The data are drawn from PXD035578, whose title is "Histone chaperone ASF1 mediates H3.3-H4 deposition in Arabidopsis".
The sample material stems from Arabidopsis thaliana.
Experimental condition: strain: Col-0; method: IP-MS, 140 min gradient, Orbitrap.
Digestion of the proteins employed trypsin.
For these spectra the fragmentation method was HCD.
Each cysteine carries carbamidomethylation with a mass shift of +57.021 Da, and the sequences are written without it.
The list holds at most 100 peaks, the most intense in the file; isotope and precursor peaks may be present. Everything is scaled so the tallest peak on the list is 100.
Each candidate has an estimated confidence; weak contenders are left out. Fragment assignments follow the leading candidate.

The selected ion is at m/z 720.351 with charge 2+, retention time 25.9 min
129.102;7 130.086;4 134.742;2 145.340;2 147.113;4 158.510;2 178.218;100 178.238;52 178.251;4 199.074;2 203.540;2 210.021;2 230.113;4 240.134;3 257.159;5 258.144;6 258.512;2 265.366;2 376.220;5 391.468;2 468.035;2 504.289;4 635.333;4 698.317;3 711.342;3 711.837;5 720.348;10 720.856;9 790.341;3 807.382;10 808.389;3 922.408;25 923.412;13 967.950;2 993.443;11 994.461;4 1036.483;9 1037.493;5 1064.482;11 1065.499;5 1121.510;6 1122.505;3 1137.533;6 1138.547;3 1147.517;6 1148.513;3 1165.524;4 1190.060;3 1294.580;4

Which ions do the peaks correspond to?
147.113: y1, 376.220: y3, 504.289: b4, 635.333: b5, 807.382: b7, 922.408: b8, 993.443: b9, 1064.482: b10, 1165.524: b11, 129.102: y1-H2O, 130.086: y1-NH3, 257.159: y2-H2O, 258.144: y2-NH3, 1147.517: b11-H2O, 1036.483: a10, 1137.533: a11, 711.342: precursor-H2O^2, 711.837: precursor-NH3^2, 720.348: precursor^2, 720.856: precursor^2 13C, 808.389: b7 13C, 923.412: b8 13C, 1037.493: a10 13C, 1148.513: b11-H2O 13C

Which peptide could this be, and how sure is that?
RALYMGDDAATQK (high)

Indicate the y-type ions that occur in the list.
y1 and y3.

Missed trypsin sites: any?
The count is 1, after R1.

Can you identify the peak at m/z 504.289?
The peak at m/z 504.289 is b4: the first 4 residues (RALY), charge 1+.